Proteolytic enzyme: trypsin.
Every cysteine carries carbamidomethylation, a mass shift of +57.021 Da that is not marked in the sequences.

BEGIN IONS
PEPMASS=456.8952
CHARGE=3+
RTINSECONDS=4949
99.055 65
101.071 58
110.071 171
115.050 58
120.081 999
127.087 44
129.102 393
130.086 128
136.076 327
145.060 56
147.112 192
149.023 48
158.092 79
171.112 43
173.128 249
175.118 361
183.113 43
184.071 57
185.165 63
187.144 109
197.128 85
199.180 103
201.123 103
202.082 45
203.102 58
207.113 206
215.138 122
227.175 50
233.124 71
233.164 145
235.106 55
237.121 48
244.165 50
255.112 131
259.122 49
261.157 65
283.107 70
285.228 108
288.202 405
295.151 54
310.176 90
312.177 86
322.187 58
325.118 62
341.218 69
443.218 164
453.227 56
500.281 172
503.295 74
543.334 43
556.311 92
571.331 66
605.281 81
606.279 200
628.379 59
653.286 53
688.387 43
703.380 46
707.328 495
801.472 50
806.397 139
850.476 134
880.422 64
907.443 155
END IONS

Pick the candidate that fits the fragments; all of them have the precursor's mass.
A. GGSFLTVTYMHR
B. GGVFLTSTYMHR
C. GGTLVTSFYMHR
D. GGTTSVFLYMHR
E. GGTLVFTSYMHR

A, peptide GGSFLTVTYMHR.

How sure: very high
Annotation:
y1 +R 175.118
y2 +H 312.177
y3 +M 443.218
y4 +Y 606.279
y5 +T 707.328
y6 +V 806.397
y7 +T 907.443
b2 +GG 115.050
b3 +S 202.082
y1-NH3 158.092
y2-NH3 295.151
b3-H2O 184.071
int. GS 145.060
int. TV-CO 173.128
int. TV-H2O 183.113
int. LT-CO 187.144
int. LT-H2O 197.128
int. TV 201.123
int. SF-CO 207.113
int. LT 215.138
int. FL-CO 233.164
int. SF 235.106
int. FL 261.157
imm. H 110.071
imm. F 120.081
imm. Y 136.076